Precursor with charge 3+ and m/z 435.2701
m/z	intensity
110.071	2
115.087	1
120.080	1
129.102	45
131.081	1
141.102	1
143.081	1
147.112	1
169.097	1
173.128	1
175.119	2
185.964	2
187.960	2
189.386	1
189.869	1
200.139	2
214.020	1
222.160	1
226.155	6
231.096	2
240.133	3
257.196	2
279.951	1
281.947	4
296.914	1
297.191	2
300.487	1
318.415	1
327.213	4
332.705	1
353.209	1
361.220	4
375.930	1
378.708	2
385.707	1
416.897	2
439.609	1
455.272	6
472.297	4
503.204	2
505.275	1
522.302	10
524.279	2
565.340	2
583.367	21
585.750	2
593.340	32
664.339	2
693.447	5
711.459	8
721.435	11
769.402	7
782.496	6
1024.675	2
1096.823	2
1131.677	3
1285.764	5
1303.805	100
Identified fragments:
175.119: y1
522.302: y4
593.340: y5
721.435: y6
361.220: y6^2
327.213: b3
455.272: b4
583.367: b5
711.459: b6
782.496: b7
565.340: b10^2
505.275: y4-17
120.080: b2-17^2
693.447: b6-18
Best hit: RVAQKKASFLR
Estimated confidence: 99%
Alternative assignments: n/a
Modified residues: none; Molecular formula: C58H102N20O14; Calculated monoisotopic mass: 1302.7884 Da; Precursor mass error: +0.0 ppm; Backbone bonds with an ion: 6 of 10; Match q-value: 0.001; Source protein: Large ribosomal subunit protein uL18 (RPL5, P46777); Location: 279-289

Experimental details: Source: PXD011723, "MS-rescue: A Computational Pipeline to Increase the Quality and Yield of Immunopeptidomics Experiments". Taxonomy: Homo sapiens. Immunopeptidomics of the Jurkat T-cell leukemia line, in which HLA class I peptides were isolated after cell lysis with different detergents at concentrations above or below their critical micelle concentration. The data serve to test a computational pipeline that refines peptide-spectrum assignment using the HLA allele binding specificities of the cell line. No protease digestion was performed before the peptides were measured. These spectra were measured on Orbitrap Fusion Lumos.